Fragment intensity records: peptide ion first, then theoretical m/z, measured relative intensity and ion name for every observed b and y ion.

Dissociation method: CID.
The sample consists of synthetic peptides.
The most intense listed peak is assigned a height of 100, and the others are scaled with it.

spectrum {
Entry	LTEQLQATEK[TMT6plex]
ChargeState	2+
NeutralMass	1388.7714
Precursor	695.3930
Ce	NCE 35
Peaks
344.182;2.0 [b3] 376.276;60.0 [y1] 403.234;2.0 [y5++] 459.777;2.0 [y6++] 472.240;15.0 [b4] 505.318;45.0 [y2] 523.806;16.0 [y7++] 585.324;36.0 [b5] 588.327;18.0 [y8++] 606.366;75.0 [y3]
638.851;8.0 [y9++] 677.403;100.0 [y4] 713.383;20.0 [b6] 784.420;28.0 [b7] 805.462;60.0 [y5] 885.468;14.0 [b8] 918.546;20.0 [y6] 1014.510;21.0 [b9] 1046.604;3.0 [y7]
}

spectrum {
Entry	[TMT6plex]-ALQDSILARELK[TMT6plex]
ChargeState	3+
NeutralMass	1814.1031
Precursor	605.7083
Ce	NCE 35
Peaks
301.207;3.0 [b1] 376.276;8.0 [y1] 414.291;4.0 [b2] 423.274;1.0 [y5++] 479.816;3.0 [y6++] 489.360;9.0 [y2] 536.358;1.0 [y7++] 542.350;4.0 [b3] 579.874;100.0 [y8++] 599.361;3.0 [b9++]
618.402;8.0 [y3] 637.388;3.0 [y9++] 657.377;39.0 [b4] 663.883;6.0 [b10++] 701.417;6.0 [y10++] 720.425;4.0 [b11++] 744.409;5.0 [b5] 757.959;12.0 [y11++] 845.541;1.0 [y5] 857.493;9.0 [b6]
970.577;3.0 [b7]
}

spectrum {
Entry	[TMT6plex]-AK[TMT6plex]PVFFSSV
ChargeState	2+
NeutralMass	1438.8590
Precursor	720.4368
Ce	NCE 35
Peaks
292.150;1.0 [y3] 301.207;4.0 [b1] 427.797;38.0 [b4++] 439.219;1.0 [y4] 501.331;100.0 [b5++] 574.865;89.0 [b6++] 586.287;2.0 [y5] 618.381;98.0 [b7++] 658.465;34.0 [b2] 661.897;47.0 [b8++]
782.408;12.0 [y7] 854.586;19.0 [b4] 1001.655;18.0 [b5] 1139.666;8.0 [y8] 1148.723;9.0 [b6] 1235.755;3.0 [b7]
}